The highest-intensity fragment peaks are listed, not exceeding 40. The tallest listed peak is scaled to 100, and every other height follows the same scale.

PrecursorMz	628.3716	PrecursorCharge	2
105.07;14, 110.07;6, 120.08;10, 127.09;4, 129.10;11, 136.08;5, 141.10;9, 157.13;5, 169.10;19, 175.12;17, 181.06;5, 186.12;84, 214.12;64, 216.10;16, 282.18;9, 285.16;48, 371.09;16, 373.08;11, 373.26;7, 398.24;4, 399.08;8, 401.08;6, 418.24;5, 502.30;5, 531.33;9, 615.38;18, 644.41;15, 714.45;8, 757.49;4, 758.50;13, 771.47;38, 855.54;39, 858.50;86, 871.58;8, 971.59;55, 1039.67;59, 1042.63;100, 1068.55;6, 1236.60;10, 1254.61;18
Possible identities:
1. NVALSGVLEVVR | 99%
Theoretical neutral mass: 1254.7296 Da
Precursor error: -0.7 ppm
Matched intensity: 61%
Bonds covered: 9 of 11
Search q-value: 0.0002
Precursor neutral mass: 1254.729 Da
Order taken from the database: N1-V2
Ions assigned:
- y1, 175.12
- y3, 373.26
- y4, 502.30
- y5, 615.38
- y6, 714.45
- y7, 771.47
- y8, 858.50
- y9, 971.59
- y10, 1042.63
- b2, 214.12
- b3, 285.16
- b4, 398.24
- a2, 186.12

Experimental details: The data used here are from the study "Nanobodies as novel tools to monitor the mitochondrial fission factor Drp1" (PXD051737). Source species: Homo sapiens. Sample conditions: strain: HEK293; material: cell lysate pull-down (bound fraction); extract: nanotrap immunoprecipitation. Digestion enzyme: trypsin. Instrument: Q Exactive HF. Charge deconvolution was applied to those fragments whose charge was readable.